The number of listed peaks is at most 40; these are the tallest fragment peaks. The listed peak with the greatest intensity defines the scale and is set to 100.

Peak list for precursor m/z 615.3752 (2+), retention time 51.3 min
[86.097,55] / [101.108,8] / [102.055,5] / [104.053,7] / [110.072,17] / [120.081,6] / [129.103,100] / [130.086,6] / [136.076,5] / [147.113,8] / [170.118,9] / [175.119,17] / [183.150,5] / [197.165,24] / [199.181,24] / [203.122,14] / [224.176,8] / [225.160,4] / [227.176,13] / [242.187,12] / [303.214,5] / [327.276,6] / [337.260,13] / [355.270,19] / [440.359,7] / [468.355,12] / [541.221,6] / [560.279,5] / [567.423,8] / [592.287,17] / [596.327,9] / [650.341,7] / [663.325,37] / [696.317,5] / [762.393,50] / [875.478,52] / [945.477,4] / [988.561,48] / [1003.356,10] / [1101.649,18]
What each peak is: {"175.119": "y1", "592.287": "y5", "663.325": "y6", "762.393": "y7", "875.478": "y8", "988.561": "y9", "1101.649": "y10", "242.187": "b2", "355.270": "b3", "468.355": "b4", "567.423": "b5", "224.176": "b2-H2O", "225.160": "b2-NH3", "337.260": "b3-H2O", "101.108": "a1", "327.276": "a3", "440.359": "a4", "199.181": "int(LI-CO)", "227.176": "int(LI)", "86.097": "immonium L/I", "104.053": "immonium M"}
Call: KLIIVASQAMR, very high
Elemental formula: C54H100N16O14S | Precursor mass error: +2.7 ppm | Intensity explained: 63% | Backbone bonds with an ion: 7 of 10 | Protein: General transcription factor 3C polypeptide 1 (GTF3C1, Q12789) | Taxon: Homo sapiens | Measured neutral mass: 1228.736 Da | Residues the ladder does not order: S7-M10

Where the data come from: Taxon: Homo sapiens. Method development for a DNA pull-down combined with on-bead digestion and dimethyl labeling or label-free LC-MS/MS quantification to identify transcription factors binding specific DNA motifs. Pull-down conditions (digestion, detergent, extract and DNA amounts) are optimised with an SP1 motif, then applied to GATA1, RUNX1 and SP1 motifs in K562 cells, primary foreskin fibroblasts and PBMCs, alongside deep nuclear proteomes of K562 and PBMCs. The sample: method: label-free. Protease for the digest: trypsin. The peptide ions were fragmented by HCD.